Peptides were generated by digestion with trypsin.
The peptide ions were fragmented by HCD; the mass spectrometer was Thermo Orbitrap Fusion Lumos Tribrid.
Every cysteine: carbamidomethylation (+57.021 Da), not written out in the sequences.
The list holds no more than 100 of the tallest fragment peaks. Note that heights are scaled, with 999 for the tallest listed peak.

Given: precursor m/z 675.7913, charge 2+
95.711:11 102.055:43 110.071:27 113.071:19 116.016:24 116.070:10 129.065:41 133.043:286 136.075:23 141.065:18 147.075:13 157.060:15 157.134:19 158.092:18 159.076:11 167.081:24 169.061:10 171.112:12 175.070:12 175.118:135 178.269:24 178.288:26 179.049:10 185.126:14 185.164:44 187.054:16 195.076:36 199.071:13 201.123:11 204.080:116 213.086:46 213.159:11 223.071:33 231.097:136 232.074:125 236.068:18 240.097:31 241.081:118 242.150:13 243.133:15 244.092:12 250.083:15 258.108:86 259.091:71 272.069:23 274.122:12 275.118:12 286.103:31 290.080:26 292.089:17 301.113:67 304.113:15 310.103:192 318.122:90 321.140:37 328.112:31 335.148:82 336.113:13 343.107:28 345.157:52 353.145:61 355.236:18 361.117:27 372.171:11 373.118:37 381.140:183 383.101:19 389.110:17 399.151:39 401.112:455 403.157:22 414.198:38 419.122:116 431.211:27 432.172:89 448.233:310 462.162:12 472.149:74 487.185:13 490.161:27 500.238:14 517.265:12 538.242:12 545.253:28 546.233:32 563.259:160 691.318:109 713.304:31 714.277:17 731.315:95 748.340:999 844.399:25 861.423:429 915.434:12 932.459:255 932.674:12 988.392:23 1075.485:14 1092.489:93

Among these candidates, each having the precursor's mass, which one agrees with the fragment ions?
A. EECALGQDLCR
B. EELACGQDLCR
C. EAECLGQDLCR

Final answer: A, EECALGQDLCR. A count of matched b and y ions gives 13 for A, 9 for B and 9 for C.

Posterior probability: 99%
Annotated peaks: 102.055: a1, 133.043: Imm-C(cam), 157.134: AL-CO internal, 158.092: y1-NH3, 171.112: LG internal, 175.118: y1, 185.126: AL internal, 204.080: CA-CO internal, 231.097: a2, 232.074: CA internal, 241.081: b2-H2O, 242.150: ALG internal, 244.092: QD internal, 259.091: b2, 272.069: EC-H2O internal, 274.122: LC internal, 290.080: EC internal, 301.113: GQD internal, 318.122: y2-NH3, 335.148: y2, 343.107: ECA-H2O internal, 345.157: CAL internal, 361.117: ECA internal, 401.112: b3-H2O, 414.198: LGQD internal, 419.122: b3, 431.211: y7++, 448.233: y3, 462.162: a4, 472.149: b4-H2O, 490.161: b4, 545.253: y4-H2O, 546.233: y4-NH3, 563.259: y4, 691.318: y5, 731.315: y6-NH3, 748.340: y6, 844.399: y7-NH3, 861.423: y7, 915.434: y8-NH3, 932.459: y8, 1092.489: y9